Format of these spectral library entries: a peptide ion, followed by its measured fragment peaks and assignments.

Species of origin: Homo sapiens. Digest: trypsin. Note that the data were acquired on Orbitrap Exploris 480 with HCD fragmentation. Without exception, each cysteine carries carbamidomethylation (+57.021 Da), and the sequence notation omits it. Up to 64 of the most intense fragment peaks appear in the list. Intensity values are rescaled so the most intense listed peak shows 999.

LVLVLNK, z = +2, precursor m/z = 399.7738
* (120.080 410)
* (129.101 189) (y_1-H2O)
* (130.065 18)
* (130.085 55) (y_1-NH3)
* (143.117 11)
* (147.112 157) (y_1)
* (157.096 15)
* (159.091 43)
* (175.118 20)
* (176.106 104)
* (185.164 999) (a_2)
* (186.090 15)
* (199.180 20)
* (200.137 11) (int. LN-CO)
* (209.091 21)
* (211.106 11)
* (213.158 501) (b_2)
* (221.127 73)
* (226.117 71)
* (228.133 54) (int. LN)
* (243.143 23) (y_2-H2O)
* (244.128 85) (y_2-NH3)
* (249.122 19)
* (260.140 24)
* (261.154 356) (y_2)
* (274.117 16)
* (278.151 52)
* (281.220 14)
* (288.134 22)
* (288.200 18)
* (312.226 45) (int. VLV)
* (326.241 66) (b_3)
* (327.199 26) (int. VLN)
* (339.201 34)
* (357.154 11)
* (357.211 48) (y_3-NH3)
* (365.182 89)
* (374.238 314) (y_3)
* (375.165 19)
* (425.311 12) (b_4)
* (440.289 21)
* (441.271 12)
* (473.305 165) (y_4)
* (514.368 19)
* (551.261 72)
* (569.361 21) (y_5-NH3)
* (572.347 36)
* (586.389 391) (y_5)
* (613.433 18)
* (652.308 68)
* (685.454 89) (y_6)
* (686.449 25)
* (739.378 16)
Posterior probability: 98%

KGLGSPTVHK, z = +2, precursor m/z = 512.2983
* (110.071 999) (H immonium)
* (129.101 937) (y_1-H2O)
* (130.085 183) (y_1-NH3)
* (141.102 59)
* (143.117 32) (int. GL-CO)
* (147.112 304) (y_1)
* (156.076 153)
* (168.113 43) (b_2-H2O)
* (169.096 118) (b_2-NH3)
* (171.112 45) (int. GL)
* (175.118 64)
* (186.122 115) (b_2)
* (197.164 40)
* (209.139 43) (int. VH-CO)
* (237.134 43) (int. VH)
* (248.150 34)
* (266.159 392) (y_2-H2O)
* (271.212 45) (a_3)
* (281.197 48) (b_3-H2O)
* (282.181 48) (b_3-NH3)
* (284.170 545) (y_2)
* (298.177 50) (int. PTV)
* (299.207 73) (b_3)
* (315.166 31) (int. GLGS)
* (322.188 41)
* (383.240 67) (y_3)
* (408.231 33)
* (424.220 48)
* (425.250 74) (b_5-H2O)
* (435.239 43)
* (439.246 111) (b_9(2+))
* (443.260 109) (b_5)
* (448.251 137) (y_9(2+))
* (453.246 41)
* (494.785 30)
* (495.272 70)
* (503.293 203) (precursor-H2O(2+))
* (563.324 72) (y_5-H2O)
* (579.289 50)
* (581.339 226) (y_5)
* (594.328 60)
* (612.337 56)
* (623.353 47) (b_7-H2O)
* (624.339 29) (b_7-NH3)
* (641.355 81) (b_7)
* (668.371 88) (y_6)
* (694.421 28)
* (696.411 45)
* (707.380 78) (y_7-H2O)
* (712.433 139) (a_8)
* (721.407 47)
* (722.414 148) (b_8-H2O)
* (723.406 81) (b_8-NH3)
* (725.391 320) (y_7)
* (731.384 31)
* (740.426 495) (b_8)
* (749.385 90)
* (767.409 40)
* (838.476 209) (y_8)
* (849.497 75)
* (859.481 62) (b_9-H2O)
* (860.473 36)
* (877.482 264) (b_9)
* (895.494 685) (y_9)
Posterior probability: 99%

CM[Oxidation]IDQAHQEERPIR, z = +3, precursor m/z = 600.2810
* (110.070 279) (H immonium)
* (129.101 453)
* (130.085 193)
* (133.042 222) (a_1)
* (140.044 282)
* (147.112 471)
* (153.065 103)
* (175.118 161) (y_1)
* (182.128 383)
* (183.112 778)
* (199.052 119)
* (200.138 616)
* (210.123 250)
* (211.106 180)
* (213.087 86)
* (216.079 285)
* (216.132 104)
* (227.046 230)
* (227.151 96)
* (228.133 168)
* (234.144 356)
* (291.046 104)
* (308.071 242) (b_2)
* (321.175 883)
* (335.698 117) (y_5(2+))
* (357.248 342)
* (363.092 114)
* (402.705 186)
* (414.272 109)
* (434.259 112)
* (477.709 139)
* (491.280 396)
* (503.154 107)
* (521.159 135)
* (532.779 175) (y_8(2+))
* (533.288 93)
* (568.298 232) (y_9(2+))
* (572.939 110)
* (573.276 211)
* (578.944 117) (precursor-CH4SO(3+))
* (579.288 94)
* (583.308 92)
* (589.231 154)
* (590.779 999)
* (592.327 365)
* (623.817 210) (y_10-NH3(2+))
* (632.328 483) (y_10(2+))
* (681.327 149) (y_11-NH3(2+))
* (689.841 605) (y_11(2+))
* (707.357 146)
* (737.872 105) (y_12-NH3(2+))
* (746.383 704) (y_12(2+))
* (747.318 228) (b_12-H2O(2+))
* (748.296 135)
* (757.360 95)
* (787.915 96)
* (788.394 118)
* (804.404 314)
* (832.399 86)
* (842.382 140)
* (860.386 134)
* (953.386 146)
* (954.410 819)
* (956.431 93)
Posterior probability: 99%

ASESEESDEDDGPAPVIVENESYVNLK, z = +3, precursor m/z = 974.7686
* (116.070 61)
* (120.080 722)
* (126.054 90)
* (129.101 259) (y_1-H2O)
* (130.086 61) (y_1-NH3)
* (136.075 74) (Y immonium)
* (143.117 71)
* (147.112 160) (y_1)
* (155.081 75)
* (169.097 67)
* (169.132 320)
* (171.112 86)
* (175.118 80)
* (185.164 87)
* (195.112 61)
* (197.127 327)
* (199.071 65)
* (201.122 68)
* (217.081 70)
* (229.118 65)
* (260.196 84) (y_2)
* (266.149 67) (int. PAP)
* (270.108 70) (b_3-H2O)
* (281.112 364)
* (310.211 169) (int. PVI)
* (321.155 197)
* (374.239 215) (y_3)
* (392.226 67)
* (410.239 60)
* (420.223 274)
* (438.233 117)
* (454.264 66)
* (473.307 133) (y_4)
* (513.274 82)
* (604.812 122)
* (633.238 64) (b_6)
* (636.372 87) (y_5)
* (653.341 642)
* (701.868 999)
* (723.404 170) (y_6)
* (732.305 61)
* (752.402 66) (y_13(2+))
* (852.435 122) (y_7)
* (853.452 105)
* (871.435 71)
* (966.486 210) (y_8)
* (1010.167 93)
* (1078.496 66) (y_9-NH3)
* (1095.528 290) (y_9)
* (1194.611 249) (y_10)
* (1208.618 245)
* (1209.637 107)
* (1251.403 106) (b_12)
* (1268.126 77)
* (1305.672 198)
* (1307.676 220) (y_11)
* (1350.466 63)
* (1351.463 74)
* (1401.503 82) (b_14-H2O)
* (1402.738 783)
* (1419.507 172) (b_14)
* (1503.805 103) (y_13)
* (1504.798 116) (y_13 isotope)
* (1555.542 66)
Posterior probability: 99%

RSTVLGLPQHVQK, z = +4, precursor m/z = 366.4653
* (110.071 999) (H immonium)
* (115.086 95)
* (120.080 165)
* (129.065 182)
* (129.101 601) (y_1-H2O)
* (130.085 416) (y_1-NH3)
* (136.075 681)
* (138.054 202)
* (143.117 542)
* (145.096 75)
* (147.112 724) (y_1)
* (156.076 74)
* (157.095 172)
* (168.065 166)
* (171.112 153)
* (175.118 213)
* (185.090 105)
* (197.127 997)
* (201.122 295)
* (204.085 105)
* (209.090 103)
* (223.107 211)
* (225.097 126)
* (226.120 90)
* (237.087 81)
* (237.133 89)
* (244.139 95) (b_2)
* (251.101 189)
* (258.142 85) (y_2-NH3)
* (260.195 581)
* (262.150 127)
* (273.641 640)
* (301.160 99)
* (307.144 89)
* (312.152 80)
* (317.152 243)
* (317.201 139)
* (317.658 131)
* (322.148 72)
* (327.175 111) (b_3-H2O)
* (345.186 748) (b_3)
* (348.165 228)
* (351.187 91)
* (363.174 183) (int. PQH)
* (368.706 675) (y_6(2+))
* (372.234 85)
* (393.186 135)
* (400.229 129)
* (403.227 89)
* (409.218 496)
* (416.258 473) (a_4)
* (423.258 159)
* (429.211 79)
* (444.254 685) (b_4)
* (462.245 155) (int. PQHV)
* (510.290 652)
* (546.275 351)
* (590.299 95) (int. PQHVQ)
* (614.362 140) (b_6)
* (619.277 76)
* (622.330 80) (y_5-NH3)
* (633.306 617)
* (736.405 467) (y_6)
* (755.359 85)
Posterior probability: 99%